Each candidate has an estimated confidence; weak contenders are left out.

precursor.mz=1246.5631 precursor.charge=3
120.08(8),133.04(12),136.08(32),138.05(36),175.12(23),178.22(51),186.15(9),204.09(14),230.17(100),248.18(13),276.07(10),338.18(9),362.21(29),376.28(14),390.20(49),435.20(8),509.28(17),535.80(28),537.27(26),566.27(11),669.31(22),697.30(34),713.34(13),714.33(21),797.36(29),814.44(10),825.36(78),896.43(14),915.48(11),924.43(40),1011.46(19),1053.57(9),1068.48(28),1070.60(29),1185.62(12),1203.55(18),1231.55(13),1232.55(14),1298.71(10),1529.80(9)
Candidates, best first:
  [TMT6plex]-C[Carbamidomethyl]FC[Carbamidomethyl]QVSGYLDDC[Carbamidomethyl]TC[Carbamidomethyl]DVETIDK[TMT6plex]FNNYR, very strong, 99%
Modifications: a TMT 6/10/11-plex tag on the N-terminus, carbamidomethylation on C1, carbamidomethylation on C3, carbamidomethylation on C12, carbamidomethylation on C14 and a TMT 6/10/11-plex tag on K21
Molecular formula: C153[13C]8H243N39[15N]2O53S4
Precursor error: +0.1 ppm
Intensity explained: 81%
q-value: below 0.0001
From protein: ERO1-like protein alpha (Ero1a, Q8R180)
Protein positions: 35-60
Taxon: Mus musculus
Observed mass: 3736.667 Da
Residues whose order the peaks leave open: L9-D15, V16-T18
Annotation:
120.08,imm F
133.04,imm C(cam)
136.08,imm Y
175.12,y1
230.17,tag ion
276.07,internal-DC[Carbamidomethyl]
338.18,y2
362.21,a1
390.20,b1
435.20,y3-NH3
509.28,a2
535.80,y6++
537.27,b2
566.27,y4
669.31,a3
697.30,b3
713.34,y5
797.36,a4
814.44,y11++
825.36,b4
896.43,a5
924.43,b5
1011.46,b6
1053.57,y6-NH3
1068.48,b7
1070.60,y6
1185.62,y7
1203.55,a8
1231.55,b8
1232.55,b8 M+1
1298.71,y8

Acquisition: The sample was sourced from Mus musculus. Experimental condition: strain: mouse embryonic fibroblasts; material: cells; medium: 25 mM glucose medium; extract: Fe-NTA phosphopeptide enrichment; mixed genotypes: IRE1 knockout and IRE1 knockout with IRE1-HA re-expression. Digestion enzyme: trypsin. Spectra were acquired by HCD fragmentation; the instrument was Orbitrap Fusion Lumos.